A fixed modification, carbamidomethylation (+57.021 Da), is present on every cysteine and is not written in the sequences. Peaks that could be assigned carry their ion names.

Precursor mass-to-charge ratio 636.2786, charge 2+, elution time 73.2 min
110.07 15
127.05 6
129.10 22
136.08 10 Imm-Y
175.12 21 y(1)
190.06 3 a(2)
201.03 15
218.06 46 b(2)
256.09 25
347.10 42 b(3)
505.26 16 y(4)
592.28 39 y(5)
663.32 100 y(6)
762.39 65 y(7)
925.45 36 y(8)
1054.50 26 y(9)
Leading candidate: GCEYVASGCIR - near certain
PTMs: only the fixed ones
Chemical formula: C51H82N16O18S2
Precursor error: -0.6 ppm
Intensity explained: 83%
Bond coverage: 7 of 10
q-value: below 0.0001
Order taken from the database: G1-C2, G8-I10

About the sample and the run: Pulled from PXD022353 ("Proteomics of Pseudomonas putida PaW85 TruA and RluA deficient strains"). Taxon: Pseudomonas putida KT2440. Recorded for this sample: strain: PaW85 (KT2440 isogenic); material: whole cells; genotype: wild type; medium: M9 glucose + casamino acids; time: mid-log phase. Protein digestion was performed with trypsin. Source instrument: LTQ Orbitrap XL.